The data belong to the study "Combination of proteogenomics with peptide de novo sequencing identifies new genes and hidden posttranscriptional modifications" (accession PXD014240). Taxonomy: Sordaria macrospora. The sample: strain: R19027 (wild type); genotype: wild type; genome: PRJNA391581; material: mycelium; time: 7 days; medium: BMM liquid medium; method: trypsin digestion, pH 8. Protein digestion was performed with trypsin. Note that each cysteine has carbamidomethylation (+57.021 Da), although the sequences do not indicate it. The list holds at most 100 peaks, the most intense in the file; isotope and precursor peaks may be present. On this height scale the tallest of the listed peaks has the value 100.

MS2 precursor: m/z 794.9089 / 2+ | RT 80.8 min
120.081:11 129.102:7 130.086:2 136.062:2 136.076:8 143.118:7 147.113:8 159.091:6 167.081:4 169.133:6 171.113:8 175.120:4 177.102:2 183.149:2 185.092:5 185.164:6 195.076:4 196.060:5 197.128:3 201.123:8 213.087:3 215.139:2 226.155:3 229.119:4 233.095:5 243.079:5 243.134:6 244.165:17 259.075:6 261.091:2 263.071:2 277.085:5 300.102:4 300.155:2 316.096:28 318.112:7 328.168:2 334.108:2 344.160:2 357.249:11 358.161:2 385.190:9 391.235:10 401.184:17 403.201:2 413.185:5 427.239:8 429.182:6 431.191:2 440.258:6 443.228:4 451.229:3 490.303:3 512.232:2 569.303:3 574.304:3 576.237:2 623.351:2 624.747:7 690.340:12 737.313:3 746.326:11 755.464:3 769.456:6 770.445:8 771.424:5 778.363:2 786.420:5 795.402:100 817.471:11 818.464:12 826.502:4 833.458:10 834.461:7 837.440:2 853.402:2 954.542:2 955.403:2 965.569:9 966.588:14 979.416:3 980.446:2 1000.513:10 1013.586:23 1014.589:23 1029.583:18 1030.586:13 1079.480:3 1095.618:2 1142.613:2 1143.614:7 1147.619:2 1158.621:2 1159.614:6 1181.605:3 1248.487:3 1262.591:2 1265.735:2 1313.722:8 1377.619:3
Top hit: EMGLEPVPM[Oxidation]VVFPK, probability 0.95
Modifications: oxidation on M9; Chemical formula: C73H117N15O20S2; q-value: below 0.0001; Taxon: Sordaria macrospora
Annotation: 1029.583 [y9], 244.165 [y2], 1030.586 [y9 M+1], 120.081 [Imm-F], 833.458 [y7], 391.235 [y3], 147.113 [y1], 129.102 [y1-H2O], 834.461 [y7 M+1], 318.112 [b3], 769.456 [y7-CH4SO], 233.095 [a2], 413.185 [b4-H2O], 243.079 [b2-H2O], 300.102 [b3-H2O], 490.303 [y4], 226.155 [y2-H2O], 300.155 [internal GLE], 130.086 [y1-NH3], 261.091 [b2], 1158.621 [y10], 431.191 [b4], 853.402 [b8], 403.201 [a4]